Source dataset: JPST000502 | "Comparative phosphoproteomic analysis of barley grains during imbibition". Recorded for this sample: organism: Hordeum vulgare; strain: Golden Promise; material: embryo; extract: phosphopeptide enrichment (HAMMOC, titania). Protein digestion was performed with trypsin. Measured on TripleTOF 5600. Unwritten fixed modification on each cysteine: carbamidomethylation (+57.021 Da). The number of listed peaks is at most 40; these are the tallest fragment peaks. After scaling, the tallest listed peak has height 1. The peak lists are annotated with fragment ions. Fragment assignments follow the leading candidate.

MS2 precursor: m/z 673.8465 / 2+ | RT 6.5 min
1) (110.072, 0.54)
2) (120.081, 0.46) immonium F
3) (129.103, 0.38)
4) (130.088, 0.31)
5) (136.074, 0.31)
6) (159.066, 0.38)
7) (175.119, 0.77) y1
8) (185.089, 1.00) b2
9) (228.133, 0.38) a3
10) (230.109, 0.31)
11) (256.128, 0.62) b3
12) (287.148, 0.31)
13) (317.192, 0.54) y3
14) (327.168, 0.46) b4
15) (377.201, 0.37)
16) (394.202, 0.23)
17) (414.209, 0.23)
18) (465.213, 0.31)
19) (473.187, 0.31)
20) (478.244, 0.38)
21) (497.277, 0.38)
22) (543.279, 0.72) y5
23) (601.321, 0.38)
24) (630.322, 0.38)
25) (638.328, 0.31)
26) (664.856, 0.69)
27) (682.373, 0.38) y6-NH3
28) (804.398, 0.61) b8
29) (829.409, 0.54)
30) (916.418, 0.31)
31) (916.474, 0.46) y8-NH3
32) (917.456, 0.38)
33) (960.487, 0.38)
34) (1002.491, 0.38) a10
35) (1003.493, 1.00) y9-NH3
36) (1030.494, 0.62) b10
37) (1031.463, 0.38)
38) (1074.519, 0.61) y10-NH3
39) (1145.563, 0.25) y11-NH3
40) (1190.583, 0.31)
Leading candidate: (ac)-AAAASSFRPEAAR - 99%
PTMs: acetylation on the N-terminus; Chemical formula: C57H91N19O19; Calculated mass: 1345.6739 Da; Share of listed intensity explained: 51%; Bonds covered: 6 of 12; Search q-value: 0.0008; Precursor neutral mass: 1345.678 Da; Residues whose order the peaks leave open: A1-A2, S5-R8, P9-E10